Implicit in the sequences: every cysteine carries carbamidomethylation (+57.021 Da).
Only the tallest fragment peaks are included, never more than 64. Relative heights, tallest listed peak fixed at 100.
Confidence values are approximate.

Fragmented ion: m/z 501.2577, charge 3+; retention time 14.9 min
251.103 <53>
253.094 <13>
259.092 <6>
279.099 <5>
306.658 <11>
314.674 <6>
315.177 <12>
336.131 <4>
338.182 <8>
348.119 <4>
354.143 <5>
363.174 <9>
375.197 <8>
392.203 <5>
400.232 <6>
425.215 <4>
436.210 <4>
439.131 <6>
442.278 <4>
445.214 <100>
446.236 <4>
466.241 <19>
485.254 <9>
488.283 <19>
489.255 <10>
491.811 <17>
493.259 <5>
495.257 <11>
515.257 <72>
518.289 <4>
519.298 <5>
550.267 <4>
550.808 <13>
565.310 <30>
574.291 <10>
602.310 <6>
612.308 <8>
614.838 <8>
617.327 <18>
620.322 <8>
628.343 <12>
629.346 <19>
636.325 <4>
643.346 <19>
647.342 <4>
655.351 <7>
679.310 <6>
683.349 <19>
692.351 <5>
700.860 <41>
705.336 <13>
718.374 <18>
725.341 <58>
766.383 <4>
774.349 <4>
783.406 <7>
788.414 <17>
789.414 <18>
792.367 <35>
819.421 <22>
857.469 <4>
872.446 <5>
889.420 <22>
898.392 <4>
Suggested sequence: RGSVDPATTELEAR
Posterior probability: 99%
Next best: none in contention
Molecular formula: C61H104N20O24
Theoretical neutral mass: 1500.7532 Da
Precursor error: -1.3 ppm
Explained intensity: 26%
Cleavages seen: 8 of 13
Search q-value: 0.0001
Protein match: MotA/TolQ/ExbB proton channel family protein (MXAN_3003, Q1D811)
Location: 245-258
Protein's organism: Myxococcus xanthus
Order taken from the database: R1-V4, E12-R14
What each peak is: 375.20 [y3] | 488.28 [y4] | 617.33 [y5] | 718.37 [y6] | 819.42 [y7] | 400.23 [b4] | 515.26 [b5] | 612.31 [b6] | 306.66 [b6(2+)] | 683.35 [b7] | 872.45 [y8-H2O] | 485.25 [y9-H2O(2+)] | 766.38 [b8-H2O] | 655.35 [a7] | 495.26 [prec-H2O(3+)]
Probable second peptide in the scan: DYCVQYR [z=2] - 279.10 [b2] | 338.18 [y2] | 439.13 [b3] | 466.24 [y3] | 565.31 [y4] | 725.34 [y5]

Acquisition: Organism(s): Myxococcus xanthus DK 1622. Conditions of this sample: strain: DK1622 background; material: cells. For digestion, trypsin was used. Fragment spectra were generated by HCD and measured on Orbitrap Exploris 480.